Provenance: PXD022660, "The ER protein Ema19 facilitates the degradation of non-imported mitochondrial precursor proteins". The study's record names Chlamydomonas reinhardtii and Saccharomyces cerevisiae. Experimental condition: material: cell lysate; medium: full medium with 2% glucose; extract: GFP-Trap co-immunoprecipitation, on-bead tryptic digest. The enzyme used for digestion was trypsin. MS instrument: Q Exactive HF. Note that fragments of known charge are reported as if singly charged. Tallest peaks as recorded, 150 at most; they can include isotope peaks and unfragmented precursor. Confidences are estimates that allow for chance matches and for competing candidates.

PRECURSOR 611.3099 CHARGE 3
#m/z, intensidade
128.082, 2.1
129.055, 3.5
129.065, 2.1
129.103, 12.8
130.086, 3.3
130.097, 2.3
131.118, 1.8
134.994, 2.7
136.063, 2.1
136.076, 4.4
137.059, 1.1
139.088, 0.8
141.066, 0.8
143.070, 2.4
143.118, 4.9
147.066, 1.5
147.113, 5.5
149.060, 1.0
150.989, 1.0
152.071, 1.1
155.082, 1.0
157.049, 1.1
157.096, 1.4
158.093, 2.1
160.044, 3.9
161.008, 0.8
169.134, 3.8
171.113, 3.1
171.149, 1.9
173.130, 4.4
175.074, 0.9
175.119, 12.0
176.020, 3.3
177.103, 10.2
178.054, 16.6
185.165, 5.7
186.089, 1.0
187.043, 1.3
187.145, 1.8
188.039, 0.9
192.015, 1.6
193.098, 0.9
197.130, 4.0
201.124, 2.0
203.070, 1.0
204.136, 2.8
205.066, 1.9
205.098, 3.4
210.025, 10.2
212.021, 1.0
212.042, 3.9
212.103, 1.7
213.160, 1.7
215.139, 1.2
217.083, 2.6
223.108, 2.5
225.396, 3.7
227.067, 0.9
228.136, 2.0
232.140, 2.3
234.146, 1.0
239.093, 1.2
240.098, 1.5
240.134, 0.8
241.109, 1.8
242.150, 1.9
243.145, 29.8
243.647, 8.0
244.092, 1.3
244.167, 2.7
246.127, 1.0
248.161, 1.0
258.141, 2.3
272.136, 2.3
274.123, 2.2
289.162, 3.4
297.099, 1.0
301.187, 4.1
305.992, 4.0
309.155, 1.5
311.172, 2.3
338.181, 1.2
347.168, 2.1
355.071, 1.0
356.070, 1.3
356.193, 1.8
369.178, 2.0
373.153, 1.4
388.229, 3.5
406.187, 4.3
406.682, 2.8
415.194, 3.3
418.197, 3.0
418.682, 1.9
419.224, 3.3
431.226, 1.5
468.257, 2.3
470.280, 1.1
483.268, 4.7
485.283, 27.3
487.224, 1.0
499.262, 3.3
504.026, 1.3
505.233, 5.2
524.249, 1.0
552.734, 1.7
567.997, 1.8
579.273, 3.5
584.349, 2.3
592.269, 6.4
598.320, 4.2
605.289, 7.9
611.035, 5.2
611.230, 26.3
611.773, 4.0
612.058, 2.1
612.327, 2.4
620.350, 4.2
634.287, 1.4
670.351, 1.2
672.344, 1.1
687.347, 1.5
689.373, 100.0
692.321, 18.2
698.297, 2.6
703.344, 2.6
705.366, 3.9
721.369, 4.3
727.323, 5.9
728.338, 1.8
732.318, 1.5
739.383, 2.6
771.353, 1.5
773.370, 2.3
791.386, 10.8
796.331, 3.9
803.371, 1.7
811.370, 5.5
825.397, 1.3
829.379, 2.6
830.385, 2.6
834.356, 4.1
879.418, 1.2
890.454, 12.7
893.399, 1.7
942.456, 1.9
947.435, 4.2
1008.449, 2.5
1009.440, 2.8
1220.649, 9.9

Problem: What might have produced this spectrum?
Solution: NDKQNQTIVVSGESGAGK 99%

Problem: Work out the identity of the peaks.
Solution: y1 = 147.11, y2 = 204.14, y5 = 419.22, y7 = 605.29, y8 = 692.32, y9 = 791.39, y10 = 890.45, b6 = 728.34, b7 = 829.38, b7^2 = 415.19, b8 = 942.46, y1-18 = 129.10, y1-17 = 130.09, y3-17 = 258.14, y9-18 = 773.37, b7-18 = 811.37, b7-18^2 = 406.19, b7-17^2 = 406.68, b7 M+1 = 830.39

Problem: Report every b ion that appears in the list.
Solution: b6, b7 and b8.

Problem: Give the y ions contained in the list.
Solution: y1, y2, y5, y7, y8, y9 and y10.

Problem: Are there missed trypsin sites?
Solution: Missed cleavage count: 1; located after K3.